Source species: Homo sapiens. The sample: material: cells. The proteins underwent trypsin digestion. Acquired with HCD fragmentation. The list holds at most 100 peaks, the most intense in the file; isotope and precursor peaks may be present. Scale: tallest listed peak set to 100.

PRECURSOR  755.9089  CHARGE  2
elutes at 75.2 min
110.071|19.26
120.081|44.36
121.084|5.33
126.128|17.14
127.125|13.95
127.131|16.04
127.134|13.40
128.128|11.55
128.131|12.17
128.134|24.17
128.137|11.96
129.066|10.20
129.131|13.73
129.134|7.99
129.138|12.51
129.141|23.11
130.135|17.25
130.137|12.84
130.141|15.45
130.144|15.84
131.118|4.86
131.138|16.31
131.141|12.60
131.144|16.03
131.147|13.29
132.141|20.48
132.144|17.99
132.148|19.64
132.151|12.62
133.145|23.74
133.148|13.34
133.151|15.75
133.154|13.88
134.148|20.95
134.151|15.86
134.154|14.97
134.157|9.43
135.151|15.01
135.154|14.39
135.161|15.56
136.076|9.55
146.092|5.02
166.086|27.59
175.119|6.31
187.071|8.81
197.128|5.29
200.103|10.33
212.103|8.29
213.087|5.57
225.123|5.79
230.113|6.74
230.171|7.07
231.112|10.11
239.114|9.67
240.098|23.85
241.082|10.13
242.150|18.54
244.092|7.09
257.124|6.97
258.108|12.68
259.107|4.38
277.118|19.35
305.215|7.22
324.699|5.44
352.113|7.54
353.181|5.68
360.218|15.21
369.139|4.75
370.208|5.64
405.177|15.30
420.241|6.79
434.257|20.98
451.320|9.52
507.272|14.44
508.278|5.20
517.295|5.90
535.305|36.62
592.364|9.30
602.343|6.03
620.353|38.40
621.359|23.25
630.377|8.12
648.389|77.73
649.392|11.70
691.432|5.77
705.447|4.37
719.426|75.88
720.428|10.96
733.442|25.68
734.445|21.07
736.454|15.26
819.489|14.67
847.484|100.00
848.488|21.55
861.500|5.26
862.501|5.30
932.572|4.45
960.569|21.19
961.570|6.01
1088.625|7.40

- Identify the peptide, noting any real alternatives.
  1. [TMTpro]-ETLAQLQQEF	99%

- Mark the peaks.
  120.081  immonium F
121.084  immonium F+i
126.128  tag reporter
127.125  tag reporter
127.131  tag reporter
127.134  tag reporter
128.128  tag reporter
128.131  tag reporter
128.134  tag reporter
128.137  tag reporter
129.131  tag reporter
129.134  tag reporter
129.138  tag reporter
129.141  tag reporter
130.135  tag reporter
130.137  tag reporter
130.141  tag reporter
130.144  tag reporter
131.138  tag reporter
131.141  tag reporter
131.144  tag reporter
131.147  tag reporter
132.141  tag reporter
132.144  tag reporter
132.148  tag reporter
132.151  tag reporter
133.145  tag reporter
133.148  tag reporter
133.151  tag reporter
133.154  tag reporter
134.148  tag reporter
134.151  tag reporter
134.154  tag reporter
134.157  tag reporter
135.151  tag reporter
135.154  tag reporter
135.161  tag reporter
166.086  y1
200.103  internal-AQ
230.113  internal-QE-28
240.098  internal-QE-18
242.150  internal-QL
257.124  internal-QQ
258.108  internal-QE
277.118  y2-18
305.215  whole tag
370.208  internal-QLQ
405.177  y3-18
434.257  b1
517.295  b2-18
535.305  b2
630.377  b3-18
648.389  b3
649.392  b3+i
691.432  a4
719.426  b4
720.428  b4+i
819.489  a5
847.484  b5
848.488  b5+i
932.572  a6
960.569  b6
961.570  b6+i
1088.625  b7

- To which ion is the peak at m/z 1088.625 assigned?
  m/z 1088.625 is due to b7, that is, the first 7 residues (ETLAQLQ), charge 1+.